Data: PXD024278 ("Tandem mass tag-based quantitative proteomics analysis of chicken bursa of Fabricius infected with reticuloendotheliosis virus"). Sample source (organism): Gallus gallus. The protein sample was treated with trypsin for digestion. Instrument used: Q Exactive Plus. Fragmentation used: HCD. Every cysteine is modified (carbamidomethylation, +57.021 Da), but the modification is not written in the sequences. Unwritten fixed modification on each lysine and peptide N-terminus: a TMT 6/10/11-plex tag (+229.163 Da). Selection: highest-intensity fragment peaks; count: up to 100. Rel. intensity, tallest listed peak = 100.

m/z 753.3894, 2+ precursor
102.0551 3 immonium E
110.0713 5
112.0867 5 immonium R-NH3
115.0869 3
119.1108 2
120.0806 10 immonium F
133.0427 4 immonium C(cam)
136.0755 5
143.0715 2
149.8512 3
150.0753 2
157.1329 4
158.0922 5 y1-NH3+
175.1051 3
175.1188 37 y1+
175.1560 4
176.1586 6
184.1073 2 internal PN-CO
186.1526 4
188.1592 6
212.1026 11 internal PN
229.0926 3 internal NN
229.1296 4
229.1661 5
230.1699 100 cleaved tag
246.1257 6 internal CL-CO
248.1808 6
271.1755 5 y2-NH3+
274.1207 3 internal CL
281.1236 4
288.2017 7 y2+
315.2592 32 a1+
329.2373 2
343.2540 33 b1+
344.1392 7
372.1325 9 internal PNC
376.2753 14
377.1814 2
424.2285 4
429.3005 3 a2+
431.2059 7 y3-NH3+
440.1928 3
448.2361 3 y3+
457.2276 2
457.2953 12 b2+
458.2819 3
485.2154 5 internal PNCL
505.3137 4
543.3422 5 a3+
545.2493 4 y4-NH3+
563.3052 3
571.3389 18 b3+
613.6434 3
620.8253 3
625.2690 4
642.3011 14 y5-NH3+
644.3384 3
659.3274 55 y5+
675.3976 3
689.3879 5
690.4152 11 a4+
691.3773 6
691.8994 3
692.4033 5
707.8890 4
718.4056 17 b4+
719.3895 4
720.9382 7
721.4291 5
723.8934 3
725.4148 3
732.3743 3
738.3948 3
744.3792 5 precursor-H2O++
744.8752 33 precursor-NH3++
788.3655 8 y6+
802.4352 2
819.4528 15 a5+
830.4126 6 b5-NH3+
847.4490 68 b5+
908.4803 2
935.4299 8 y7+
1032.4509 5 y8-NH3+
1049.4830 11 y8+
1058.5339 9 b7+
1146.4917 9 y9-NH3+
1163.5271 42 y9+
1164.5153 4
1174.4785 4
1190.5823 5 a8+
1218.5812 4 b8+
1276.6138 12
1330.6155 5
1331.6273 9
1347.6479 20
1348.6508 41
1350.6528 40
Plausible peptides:
1. INNFEPNCLR, 99%
Elemental formula: C62[13C]4H105N18[15N]O19S
Calculated monoisotopic mass: 1504.7659 Da
Error: -1.1 ppm
Matched intensity: 68%
Backbone bonds with an ion: 8 of 9
Neutral mass: 1504.764 Da
Order not shown by the fragments: P6-N7